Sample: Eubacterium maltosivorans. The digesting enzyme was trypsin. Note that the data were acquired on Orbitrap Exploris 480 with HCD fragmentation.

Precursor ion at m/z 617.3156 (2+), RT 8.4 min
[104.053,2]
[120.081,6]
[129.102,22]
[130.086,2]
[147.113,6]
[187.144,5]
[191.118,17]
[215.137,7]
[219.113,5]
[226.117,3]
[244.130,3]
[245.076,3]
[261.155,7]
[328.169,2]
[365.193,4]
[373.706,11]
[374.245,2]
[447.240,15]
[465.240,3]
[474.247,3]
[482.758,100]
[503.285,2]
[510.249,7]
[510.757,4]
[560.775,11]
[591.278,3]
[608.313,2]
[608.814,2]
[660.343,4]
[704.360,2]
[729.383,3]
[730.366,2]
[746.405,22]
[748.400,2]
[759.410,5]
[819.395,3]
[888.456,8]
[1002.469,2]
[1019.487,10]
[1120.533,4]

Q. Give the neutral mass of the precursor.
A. Using (m/z − 1.00728) × 2, the mass is 1232.617 Da.

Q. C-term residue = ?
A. Lysine, K.

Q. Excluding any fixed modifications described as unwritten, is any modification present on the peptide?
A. Nope.

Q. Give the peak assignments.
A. 147.113 is y1+ +K | 261.155 is y2+ +N | 660.343 is y5+ +DRQ | 759.410 is y6+ +V | 888.456 is y7+ +E | 1019.487 is y8+ +M | 510.249 is y8++ | 1120.533 is y9+ +T | 560.775 is y9++ | 215.137 is b2+ +IT | 129.102 is y1-H2O+ | 130.086 is y1-NH3+ | 244.130 is y2-NH3+ | 1002.469 is y8-NH3+ | 328.169 is b3-H2O+ | 187.144 is a2+ | 608.313 is prec-H2O++ | 608.814 is prec-NH3++ | 104.053 is immonium M

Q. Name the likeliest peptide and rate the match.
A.
  ITMEVDRQNK 99%

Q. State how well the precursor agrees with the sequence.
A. That is an error of -1.4 ppm, since the calculated m/z is 617.3164.

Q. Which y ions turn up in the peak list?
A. y1, y2, y5, y6, y7, y8 and y9.

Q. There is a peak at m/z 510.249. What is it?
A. Identity of m/z 510.249: y8++ - the last 8 residues (MEVDRQNK), charge 2+.

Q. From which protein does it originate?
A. Prephenate dehydrogenase (CPZ25_013970, A0A4P9CC05), residues 283 to 292.